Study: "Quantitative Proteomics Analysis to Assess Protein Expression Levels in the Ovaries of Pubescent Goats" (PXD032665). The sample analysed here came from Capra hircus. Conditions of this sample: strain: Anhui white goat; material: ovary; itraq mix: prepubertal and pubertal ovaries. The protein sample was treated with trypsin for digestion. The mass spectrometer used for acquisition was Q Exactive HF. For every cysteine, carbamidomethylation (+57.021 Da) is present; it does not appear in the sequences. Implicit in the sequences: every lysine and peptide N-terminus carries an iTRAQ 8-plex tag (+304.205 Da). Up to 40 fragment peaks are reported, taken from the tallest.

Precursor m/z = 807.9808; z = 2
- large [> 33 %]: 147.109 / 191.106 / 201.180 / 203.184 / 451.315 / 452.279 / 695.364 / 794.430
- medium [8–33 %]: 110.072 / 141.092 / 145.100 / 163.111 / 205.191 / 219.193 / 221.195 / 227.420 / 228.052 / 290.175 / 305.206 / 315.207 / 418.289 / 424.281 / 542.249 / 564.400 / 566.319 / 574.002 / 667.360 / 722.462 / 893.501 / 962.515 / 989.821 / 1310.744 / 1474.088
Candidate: FNEVVSALK
How sure: 0.99
Theoretical neutral mass: 1613.9602 Da; Matched intensity: 34%; Bond coverage: 7 of 8; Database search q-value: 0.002; Observed mass: 1613.947 Da; Order not fixed by the main ion series: S6-A7
Fragment matches:
a1: 424.28
y1: 451.32
b1: 452.28
y2: 564.40
b2: 566.32
b3: 695.36
y4: 722.46
b4: 794.43
b5: 893.50
b6-H2O: 962.52